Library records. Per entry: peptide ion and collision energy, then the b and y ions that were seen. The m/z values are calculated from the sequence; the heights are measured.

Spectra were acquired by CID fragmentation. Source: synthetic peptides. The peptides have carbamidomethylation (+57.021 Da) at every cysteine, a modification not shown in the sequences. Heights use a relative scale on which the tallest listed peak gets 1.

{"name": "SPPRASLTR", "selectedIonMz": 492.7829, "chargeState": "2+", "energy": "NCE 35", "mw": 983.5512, "peaks": {"175.119": [0.87, "y(1)"], "185.092": [0.26, "b(2)"], "255.145": [0.02, "b(5)++"], "276.167": [0.13, "y(2)"], "282.145": [0.04, "b(3)"], "298.661": [0.06, "b(6)++"], "352.214": [0.06, "y(6)++"], "355.203": [0.09, "b(7)++"], "389.251": [0.13, "y(3)"], "400.741": [0.74, "y(7)++"], "405.727": [0.11, "b(8)++"], "438.246": [0.36, "b(4)"], "449.267": [0.62, "y(8)++"], "476.283": [0.57, "y(4)"], "509.283": [0.17, "b(5)"], "547.320": [0.87, "y(5)"], "596.315": [0.19, "b(6)"], "703.421": [0.28, "y(6)"], "709.399": [0.51, "b(7)"], "800.474": [0.15, "y(7)"], "810.447": [1.00, "b(8)"], "897.526": [0.02, "y(8)"]}}

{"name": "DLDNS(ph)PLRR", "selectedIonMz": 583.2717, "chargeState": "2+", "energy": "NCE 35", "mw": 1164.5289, "peaks": {"175.119": [0.09, "y(1)"], "229.118": [0.03, "b(2)"], "271.182": [0.06, "y(4)++"], "331.220": [0.05, "y(2)"], "344.145": [0.02, "b(3)"], "354.681": [0.03, "y(5)++"], "411.703": [0.40, "y(6)++"], "444.304": [0.02, "y(3)"], "458.188": [0.03, "b(4)"], "469.216": [0.25, "y(7)++"], "496.216": [0.02, "b(8)++"], "525.758": [1.00, "y(8)++"], "541.357": [0.38, "y(4)"], "708.355": [0.08, "y(5)"], "822.398": [0.03, "y(6)"], "937.425": [0.04, "y(7)"], "991.424": [0.19, "b(8)"]}}

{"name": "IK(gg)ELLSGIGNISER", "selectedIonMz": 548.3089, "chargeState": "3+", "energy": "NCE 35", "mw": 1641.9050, "peaks": {"175.119": [0.03, "y(1)"], "243.140": [0.03, "b(3)++"], "304.162": [0.09, "y(2)"], "309.664": [0.02, "y(5)++"], "338.175": [0.04, "y(6)++"], "356.229": [0.05, "b(2)"], "391.194": [0.61, "y(3)"], "394.717": [0.08, "y(7)++"], "399.740": [0.03, "b(6)++"], "423.227": [0.13, "y(8)++"], "428.250": [0.10, "b(7)++"], "466.743": [0.25, "y(9)++"], "485.272": [0.67, "b(3)"], "504.278": [0.23, "y(4)"], "513.303": [0.22, "b(9)++"], "523.285": [0.03, "y(10)++"], "570.325": [0.12, "b(10)++"], "598.356": [0.06, "b(4)"], "618.321": [0.42, "y(5)"], "626.867": [0.47, "b(11)++"], "644.349": [0.02, "y(12)++"], "670.383": [0.13, "b(12)++"], "675.342": [1.00, "y(6)"], "711.440": [0.17, "b(5)"], "734.904": [0.05, "b(13)++"], "765.418": [0.02, "y(13)++"], "788.426": [0.03, "y(7)"], "798.472": [0.11, "b(6)"], "845.448": [0.03, "y(8)"], "855.493": [0.40, "b(7)"], "932.480": [0.02, "y(9)"], "968.578": [0.04, "b(8)"], "1025.599": [0.02, "b(9)"], "1139.642": [0.02, "b(10)"]}}

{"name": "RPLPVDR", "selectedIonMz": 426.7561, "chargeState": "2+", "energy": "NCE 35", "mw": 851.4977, "peaks": {"175.119": [0.64, "y(1)"], "243.637": [0.01, "y(4)++"], "254.161": [0.09, "b(2)"], "290.146": [0.02, "y(2)"], "348.706": [0.09, "y(6)++"], "367.245": [0.10, "b(3)"], "486.267": [0.17, "y(4)"], "563.366": [0.12, "b(5)"], "599.351": [0.09, "y(5)"], "678.393": [1.00, "b(6)"], "696.404": [0.58, "y(6)"]}}

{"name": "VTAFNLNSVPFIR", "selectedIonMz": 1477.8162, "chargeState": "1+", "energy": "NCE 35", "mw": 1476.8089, "peaks": {"532.324": [1.00, "y(4)"], "533.272": [0.84, "b(5)"], "631.393": [0.36, "y(5)"], "646.356": [0.25, "b(6)"], "718.425": [0.33, "y(6)"], "832.468": [0.39, "y(7)"], "847.431": [0.17, "b(8)"], "945.552": [0.32, "y(8)"], "946.499": [0.85, "b(9)"], "1043.552": [0.68, "b(10)"], "1059.595": [0.12, "y(9)"], "1190.620": [0.08, "b(11)"], "1206.663": [0.05, "y(10)"], "1277.700": [0.12, "y(11)"], "1378.748": [0.11, "y(12)"]}}

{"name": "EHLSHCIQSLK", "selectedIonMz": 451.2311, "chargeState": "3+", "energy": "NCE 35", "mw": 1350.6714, "peaks": {"147.113": [0.06, "y(1)"], "267.109": [0.06, "b(2)"], "347.229": [0.06, "y(3)"], "374.705": [0.22, "y(6)++"], "439.203": [0.33, "b(7)++"], "443.234": [0.22, "y(7)++"], "475.287": [0.17, "y(4)"], "486.750": [1.00, "y(8)++"], "543.292": [0.94, "y(9)++"], "588.372": [0.22, "y(5)"], "603.290": [0.11, "b(10)++"], "748.402": [0.22, "y(6)"]}}

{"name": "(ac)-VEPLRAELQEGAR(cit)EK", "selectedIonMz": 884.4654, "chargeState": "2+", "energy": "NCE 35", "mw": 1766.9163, "peaks": {"276.155": [0.40, "y(2)"], "368.182": [0.02, "b(3)"], "409.704": [0.02, "y(7)++"], "433.241": [0.02, "y(3)"], "539.798": [0.10, "b(9)++"], "561.299": [0.14, "y(5)"], "604.320": [0.06, "b(10)++"], "632.830": [0.19, "b(11)++"], "637.367": [0.13, "b(5)"], "644.336": [0.04, "y(11)++"], "668.349": [0.08, "b(12)++"], "690.342": [0.64, "y(6)"], "700.878": [0.07, "y(12)++"], "708.404": [0.15, "b(6)"], "746.891": [0.05, "b(13)++"], "749.405": [1.00, "y(13)++"], "811.413": [0.12, "b(14)++"], "813.926": [0.08, "y(14)++"], "818.400": [0.04, "y(7)"], "837.446": [0.63, "b(7)"], "931.484": [0.29, "y(8)"], "950.531": [0.56, "b(8)"], "1060.527": [0.11, "y(9)"], "1078.589": [0.57, "b(9)"], "1131.564": [0.08, "y(10)"], "1207.632": [0.73, "b(10)"], "1264.653": [0.19, "b(11)"], "1335.690": [0.57, "b(12)"], "1492.775": [0.16, "b(13)"], "1497.802": [0.01, "y(13)"], "1621.818": [0.26, "b(14)"]}}

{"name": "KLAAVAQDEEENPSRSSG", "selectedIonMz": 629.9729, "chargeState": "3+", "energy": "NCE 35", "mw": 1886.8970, "peaks": {"242.186": [0.02, "b(2)"], "250.103": [0.07, "y(3)"], "277.687": [0.02, "b(6)++"], "295.648": [0.31, "y(6)++"], "313.223": [0.04, "b(3)"], "341.716": [0.02, "b(7)++"], "352.670": [0.07, "y(7)++"], "384.261": [0.08, "b(4)"], "399.229": [0.03, "b(8)++"], "406.204": [0.10, "y(4)"], "417.191": [0.05, "y(8)++"], "463.751": [0.09, "b(9)++"], "481.712": [0.04, "y(9)++"], "483.329": [0.42, "b(5)"], "493.237": [0.14, "y(5)"], "528.272": [0.16, "b(10)++"], "546.234": [0.07, "y(10)++"], "554.366": [0.13, "b(6)"], "590.289": [1.00, "y(6)"], "592.793": [0.57, "b(11)++"], "603.747": [0.13, "y(11)++"], "649.815": [0.55, "b(12)++"], "667.776": [0.06, "y(12)++"], "682.425": [0.09, "b(7)"], "698.341": [0.04, "b(13)++"], "703.295": [0.30, "y(13)++"], "704.332": [0.35, "y(7)"], "741.857": [0.07, "b(14)++"], "752.829": [0.08, "y(14)++"], "788.348": [0.07, "y(15)++"], "797.452": [0.08, "b(8)"], "819.908": [0.85, "b(15)++"], "823.866": [0.05, "y(16)++"], "833.375": [0.12, "y(8)"], "863.424": [0.39, "b(16)++"], "880.408": [0.14, "y(17)++"], "906.940": [0.04, "b(17)++"], "926.494": [0.08, "b(9)"], "962.417": [0.05, "y(9)"], "1055.537": [0.09, "b(10)"], "1091.460": [0.02, "y(10)"], "1184.579": [0.07, "b(11)"], "1298.622": [0.08, "b(12)"]}}

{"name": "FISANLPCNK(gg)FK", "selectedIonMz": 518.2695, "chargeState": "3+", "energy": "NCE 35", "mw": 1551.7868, "peaks": {"261.160": [0.06, "b(2)"], "454.226": [0.07, "y(6)++"], "533.272": [0.01, "b(5)"], "567.790": [0.02, "y(8)++"], "603.308": [0.02, "y(9)++"], "630.314": [0.01, "b(10)++"], "646.824": [1.00, "y(10)++"], "650.362": [0.01, "y(4)"], "703.366": [0.03, "y(11)++"], "703.848": [0.02, "b(11)++"], "907.445": [0.05, "y(6)"]}}

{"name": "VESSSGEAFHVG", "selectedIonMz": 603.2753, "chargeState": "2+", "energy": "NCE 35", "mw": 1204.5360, "peaks": {"229.118": [0.29, "b(2)"], "312.167": [0.14, "y(3)"], "316.150": [0.10, "b(3)"], "402.188": [0.02, "y(8)++"], "403.182": [0.03, "b(4)"], "445.704": [0.02, "y(9)++"], "459.235": [0.15, "y(4)"], "489.220": [0.12, "y(10)++"], "490.214": [0.07, "b(5)"], "516.225": [0.12, "b(10)++"], "530.272": [0.31, "y(5)"], "547.236": [0.08, "b(6)"], "553.741": [0.06, "y(11)++"], "565.759": [0.42, "b(11)++"], "659.315": [0.08, "y(6)"], "676.278": [0.10, "b(7)"], "716.336": [0.40, "y(7)"], "747.316": [0.06, "b(8)"], "803.368": [0.28, "y(8)"], "890.400": [0.20, "y(9)"], "894.384": [0.14, "b(9)"], "977.432": [1.00, "y(10)"], "1031.443": [0.07, "b(10)"], "1106.475": [0.03, "y(11)"]}}

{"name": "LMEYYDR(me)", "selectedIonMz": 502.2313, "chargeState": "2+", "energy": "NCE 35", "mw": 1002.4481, "peaks": {"189.135": [0.03, "y(1)"], "245.132": [0.28, "b(2)"], "304.162": [0.05, "y(2)"], "374.174": [0.14, "b(3)"], "380.169": [0.01, "y(5)++"], "445.689": [0.06, "y(6)++"], "467.225": [0.16, "y(3)"], "537.238": [0.05, "b(4)"], "630.288": [0.28, "y(4)"], "700.301": [0.02, "b(5)"], "759.331": [1.00, "y(5)"], "815.328": [0.02, "b(6)"], "890.371": [0.05, "y(6)"]}}

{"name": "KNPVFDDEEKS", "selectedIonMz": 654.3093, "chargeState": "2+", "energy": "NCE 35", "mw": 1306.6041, "peaks": {"234.145": [0.04, "y(2)"], "243.145": [0.07, "b(2)"], "293.671": [0.02, "b(5)++"], "363.187": [0.08, "y(3)"], "439.266": [0.09, "b(4)"], "473.219": [0.04, "b(8)++"], "484.714": [0.02, "y(8)++"], "492.230": [0.09, "y(4)"], "533.240": [0.07, "y(9)++"], "537.741": [0.15, "b(9)++"], "586.335": [0.09, "b(5)"], "590.262": [0.22, "y(10)++"], "601.788": [0.60, "b(10)++"], "607.257": [0.18, "y(5)"], "701.362": [0.16, "b(6)"], "722.284": [0.10, "y(6)"], "816.389": [0.18, "b(7)"], "869.352": [0.25, "y(7)"], "945.431": [0.29, "b(8)"], "968.421": [0.07, "y(8)"], "1065.474": [1.00, "y(9)"], "1074.474": [0.57, "b(9)"], "1179.516": [0.34, "y(10)"]}}